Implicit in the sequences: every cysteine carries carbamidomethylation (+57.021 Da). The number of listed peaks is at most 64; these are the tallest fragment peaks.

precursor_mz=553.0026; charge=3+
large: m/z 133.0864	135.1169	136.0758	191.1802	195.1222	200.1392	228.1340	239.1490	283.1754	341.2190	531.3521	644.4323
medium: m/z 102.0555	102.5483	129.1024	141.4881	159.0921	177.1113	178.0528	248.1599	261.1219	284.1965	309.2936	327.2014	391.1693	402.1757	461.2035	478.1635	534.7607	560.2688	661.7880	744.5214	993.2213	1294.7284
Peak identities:
  248.16 y2 +TK
  531.35 y5 +AVL
  644.43 y6 +I
  228.13 b2 +NL
  341.22 b3 +L
  129.10 y1-H2O
  200.14 a2
  284.20 internal VIA
  461.20 internal PYAE
  560.27 internal PYAEV
  102.06 E immonium
  136.08 Y immonium
Possible sequences:
1. NLLLPYAEVIAVLTK (fairly confident)
Formula: C79H133N17O21 | Calculated mass: 1655.9862 Da | Intensity explained: 39%

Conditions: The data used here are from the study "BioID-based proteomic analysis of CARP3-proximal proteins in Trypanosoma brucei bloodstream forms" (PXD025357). Taxonomy: Trypanosoma brucei. Experimental condition: material: cells; time: bloodstream form. Protease used: trypsin. Acquisition instrument: Q Exactive. Fragment m/z values are singly charged equivalents where a charge could be assigned, and as recorded otherwise.